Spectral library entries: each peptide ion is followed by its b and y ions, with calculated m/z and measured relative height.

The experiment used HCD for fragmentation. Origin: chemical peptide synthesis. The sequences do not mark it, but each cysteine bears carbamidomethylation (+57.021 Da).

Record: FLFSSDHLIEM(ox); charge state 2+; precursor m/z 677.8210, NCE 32
166.053 91 y1
261.160 100 b2
295.096 29 y2
521.264 7 y4
658.323 14 y5
834.378 34 b7
860.382 23 y7
947.414 94 y8
1060.546 21 b9
1094.482 95 y9
1189.589 12 b10

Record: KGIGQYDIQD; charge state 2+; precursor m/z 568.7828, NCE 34
134.045 32 y1
186.124 3 b2
262.103 31 y2
299.208 14 b3
356.229 4 b4
375.187 2 y3
381.693 10 b7++
438.235 1 b8++
484.288 22 b5
647.351 14 b6
762.378 100 b7
875.462 37 b8
1003.521 1 b9

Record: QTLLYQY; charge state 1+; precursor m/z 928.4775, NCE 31
230.114 81 b2
310.140 33 y2
343.198 100 b3
456.282 36 b4

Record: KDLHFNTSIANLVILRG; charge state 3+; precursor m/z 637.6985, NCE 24
232.140 10 y2
244.129 3 b2
335.734 3 y6++
345.224 16 y3
378.195 3 b6++
392.756 6 y7++
428.719 3 b7++
458.309 61 y4
472.235 26 b8++
494.272 6 b4
528.777 32 b9++
557.377 100 y5
564.296 52 b10++
621.317 68 b11++
641.341 6 b5
670.461 23 y6
677.859 77 b12++
727.394 23 b13++
755.383 6 b6
783.936 10 b14++
784.504 42 y7
840.478 10 b15++
855.541 35 y8
943.463 6 b8
1056.547 6 b9
1127.584 6 b10

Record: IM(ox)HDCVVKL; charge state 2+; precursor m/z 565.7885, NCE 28
132.102 7 y1
260.197 72 y2
261.127 20 b2
359.265 9 y3
386.659 5 b6++
398.186 7 b3
435.729 31 y7++
500.241 11 b8++
509.246 50 y8++
513.213 13 b4
618.364 10 y5
673.243 12 b5
733.391 17 y6
772.312 57 b6
870.450 90 y7
871.380 100 b7
1017.486 8 y8

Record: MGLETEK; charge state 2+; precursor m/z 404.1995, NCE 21
147.113 2 y1
189.069 12 b2
302.153 3 b3
310.169 2 y5++
377.203 5 y3
431.196 1 b4
506.246 9 y4
619.330 17 y5
676.351 100 y6

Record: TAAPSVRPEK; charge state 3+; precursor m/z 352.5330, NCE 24
147.113 2 y1
173.092 19 b2
244.129 2 b3
358.208 3 y6++
373.208 1 y3
406.735 100 y7++
442.253 58 y8++
477.772 14 y9++
529.309 2 y4
628.378 3 y5
715.410 16 y6
812.462 8 y7

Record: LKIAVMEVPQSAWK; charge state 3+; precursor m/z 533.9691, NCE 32
147.113 5 y1
242.186 5 b2
333.192 7 y2
355.270 2 b3
358.690 65 y6++
393.233 4 b7++
404.229 4 y3
408.224 2 y7++
426.307 3 b4
491.261 18 y4
525.376 10 b5
619.320 10 y5
656.416 9 b6
716.373 100 y6
785.459 34 b7
815.441 6 y7
884.527 5 b8
944.484 4 y8

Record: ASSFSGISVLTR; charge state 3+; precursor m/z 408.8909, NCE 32
159.076 13 b2
175.119 18 y1
246.108 2 b3
276.167 9 y2
389.251 100 y3
480.209 2 b5
488.319 37 y4
537.230 5 b6
575.351 79 y5
688.435 3 y6
745.457 8 y7
832.489 18 y8

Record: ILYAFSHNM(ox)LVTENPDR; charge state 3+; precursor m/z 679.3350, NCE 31
175.119 22 y1
227.175 50 b2
387.199 16 y3
501.242 19 y4
547.260 8 b9++
630.284 12 y5
671.314 31 y11++
714.830 15 y12++
731.332 77 y6
788.365 19 y13++
823.883 18 y14++
830.400 27 y7
873.930 32 b15++
905.415 100 y15++
943.484 22 y8
961.957 14 y16++
1090.520 6 y9
1093.514 7 b9
1204.563 14 y10

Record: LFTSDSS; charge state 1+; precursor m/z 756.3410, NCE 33
106.050 2 y1
193.082 23 y2
261.160 100 b2
308.109 11 y3
362.207 27 b3
395.141 6 y4
496.189 13 y5
564.266 5 b5
643.257 2 y6
651.298 2 b6

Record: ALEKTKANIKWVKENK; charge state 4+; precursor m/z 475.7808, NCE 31
131.081 19 y2++
147.113 77 y1
185.128 38 b2
261.156 31 y2
336.208 8 b6++
390.198 15 y3
402.224 23 y6++
410.572 4 y10+++
428.587 4 b11+++
453.270 4 y11+++
466.272 12 y7++
486.952 12 y12+++
504.308 8 b13+++
518.293 38 y4
522.814 8 y8++
529.651 35 y13+++
543.314 12 b5
547.323 12 b14+++
549.338 12 b10++
572.665 100 y14+++
579.835 8 y9++
585.337 23 b15+++
610.360 62 y15+++
615.354 23 y10++
617.362 31 y5
671.409 12 b6
679.401 15 y11++
729.925 23 y12++
793.972 8 y13++
803.441 31 y6
931.536 8 y7

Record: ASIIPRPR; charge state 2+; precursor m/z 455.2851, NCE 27
159.076 6 b2
175.119 8 y1
263.166 30 y4++
272.160 41 b3
319.708 18 y5++
376.250 21 y6++
385.245 9 b4
419.767 23 y7++
428.273 2 y3
482.297 1 b5
525.326 100 y4
638.398 23 b6
735.451 5 b7
751.494 6 y6
838.526 1 y7